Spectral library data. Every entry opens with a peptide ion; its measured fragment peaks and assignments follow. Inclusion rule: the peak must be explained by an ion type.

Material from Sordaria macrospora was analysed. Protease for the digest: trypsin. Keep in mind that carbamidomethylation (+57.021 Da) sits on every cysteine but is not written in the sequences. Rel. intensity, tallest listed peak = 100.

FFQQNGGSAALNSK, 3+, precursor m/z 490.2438
120.081	100	imm. F
129.102	25	y1-H2O
130.086	18	y1-NH3
147.113	18	y1
159.076	7	internal-SA
234.144	17	y2
257.124	7	internal-QQ
267.149	36	a2
276.133	6	internal-FQ
295.143	11	b2
331.159	8	y3-NH3
348.187	28	y3
423.202	6	b3
461.270	31	y4
532.308	51	y5
551.261	5	b4
603.347	24	y6
665.297	7	b5
690.383	13	y7
747.396	8	y8
Certainty: 0.99

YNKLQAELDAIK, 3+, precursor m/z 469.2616
102.055	5	imm. E
129.102	22	y1-H2O
130.086	10	y1-NH3
136.076	100	imm. Y
147.113	15	y1
260.196	7	y2
278.114	4	b2
300.155	7	internal-LDA
331.234	9	y3
356.229	7	internal-NKL
389.181	4	b3-NH3
429.198	4	internal-AELD
446.262	12	y4
502.264	4	b4-NH3
559.345	16	y5
564.834	4	y10 2+
621.857	6	y11 2+
670.375	5	y6-H2O
688.381	9	y6
759.426	16	y7
869.464	6	y8-H2O
870.454	8	y8-NH3
887.478	13	y8
1000.570	15	y9
Certainty: 0.99

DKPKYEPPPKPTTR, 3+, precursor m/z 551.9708
136.076	3	imm. Y
175.119	4	y1
195.114	3	internal-PP
226.119	24	b2-H2O
226.155	25	internal-KP
227.101	4	b2-NH3
237.638	3	y4 2+
244.130	6	b2
323.208	4	internal-PPK
389.217	6	internal-PKY
398.738	12	y7 2+
420.262	5	internal-PPPK
421.210	2	b7-NH3 2+
429.720	4	b7 2+
470.930	4	y12 3+
474.267	39	y4
478.249	3	b8 2+
518.262	16	b9-NH3 2+
593.321	5	y10 2+
602.364	6	y5
615.316	11	b5-NH3
657.364	6	y11 2+
699.416	44	y6
712.369	6	internal-PKYEPP
761.385	10	b6
796.468	19	y7
858.431	4	b7
893.521	100	y8
1022.561	6	y9
1185.626	18	y10
1410.776	31	y12
Certainty: 0.95